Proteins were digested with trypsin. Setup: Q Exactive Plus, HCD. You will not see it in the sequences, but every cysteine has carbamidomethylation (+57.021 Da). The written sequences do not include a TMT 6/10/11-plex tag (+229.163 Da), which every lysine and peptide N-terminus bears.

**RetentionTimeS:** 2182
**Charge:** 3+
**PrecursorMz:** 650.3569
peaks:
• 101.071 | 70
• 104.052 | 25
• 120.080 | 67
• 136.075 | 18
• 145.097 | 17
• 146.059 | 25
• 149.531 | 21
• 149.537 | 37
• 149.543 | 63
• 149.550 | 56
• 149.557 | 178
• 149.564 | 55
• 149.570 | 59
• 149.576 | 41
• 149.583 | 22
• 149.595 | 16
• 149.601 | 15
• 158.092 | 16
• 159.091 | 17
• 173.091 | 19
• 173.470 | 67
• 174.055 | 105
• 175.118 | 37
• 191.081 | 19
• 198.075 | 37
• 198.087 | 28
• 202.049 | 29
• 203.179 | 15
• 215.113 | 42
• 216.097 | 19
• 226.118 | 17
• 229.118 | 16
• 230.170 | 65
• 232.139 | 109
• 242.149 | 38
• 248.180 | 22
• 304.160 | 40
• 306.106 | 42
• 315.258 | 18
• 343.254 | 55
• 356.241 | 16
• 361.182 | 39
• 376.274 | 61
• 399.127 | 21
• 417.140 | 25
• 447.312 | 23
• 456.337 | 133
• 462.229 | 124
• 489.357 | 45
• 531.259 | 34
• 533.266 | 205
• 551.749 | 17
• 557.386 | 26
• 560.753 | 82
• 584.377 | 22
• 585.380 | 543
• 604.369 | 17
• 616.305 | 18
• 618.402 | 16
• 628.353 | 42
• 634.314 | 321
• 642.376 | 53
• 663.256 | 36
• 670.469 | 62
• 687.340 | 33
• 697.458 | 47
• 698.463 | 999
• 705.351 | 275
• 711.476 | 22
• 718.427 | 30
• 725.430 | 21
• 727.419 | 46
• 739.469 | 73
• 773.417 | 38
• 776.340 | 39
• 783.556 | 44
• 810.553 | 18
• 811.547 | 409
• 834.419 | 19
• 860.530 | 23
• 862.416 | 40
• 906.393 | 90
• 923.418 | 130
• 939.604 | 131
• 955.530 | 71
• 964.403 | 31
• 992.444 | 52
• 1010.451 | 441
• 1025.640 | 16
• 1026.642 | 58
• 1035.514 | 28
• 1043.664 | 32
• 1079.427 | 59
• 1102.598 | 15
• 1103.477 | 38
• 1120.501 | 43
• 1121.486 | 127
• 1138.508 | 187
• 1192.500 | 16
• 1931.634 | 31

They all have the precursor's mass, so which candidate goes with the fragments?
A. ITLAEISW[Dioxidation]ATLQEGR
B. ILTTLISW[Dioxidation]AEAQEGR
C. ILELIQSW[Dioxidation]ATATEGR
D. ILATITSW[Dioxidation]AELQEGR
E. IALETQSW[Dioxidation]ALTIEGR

C fits best.

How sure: high, 90%
Peak labels:
* 101.071 = immonium Q
* 145.097 = internal AT-CO
* 158.092 = y1-NH3
* 159.091 = immonium W
* 173.091 = internal AT
* 175.118 = y1
* 198.087 = internal QS-H2O
* 215.113 = y2-NH3
* 216.097 = internal QS
* 230.170 = tag ion
* 232.139 = y2
* 242.149 = internal IQ
* 306.106 = internal SW[Dioxidation]
* 315.258 = a1
* 343.254 = b1
* 361.182 = y3
* 456.337 = b2
* 462.229 = y4
* 533.266 = y5
* 557.386 = a3
* 560.753 = y10-H2O 2+
* 585.380 = b3
* 616.305 = y6-H2O
* 634.314 = y6
* 670.469 = a4
* 687.340 = y7-H2O
* 698.463 = b4
* 705.351 = y7
* 783.556 = a5
* 811.547 = b5
* 906.393 = y8-NH3
* 923.418 = y8
* 939.604 = b6
* 992.444 = y9-H2O
* 1010.451 = y9
* 1026.642 = b7
* 1120.501 = y10-H2O
* 1121.486 = y10-NH3
* 1138.508 = y10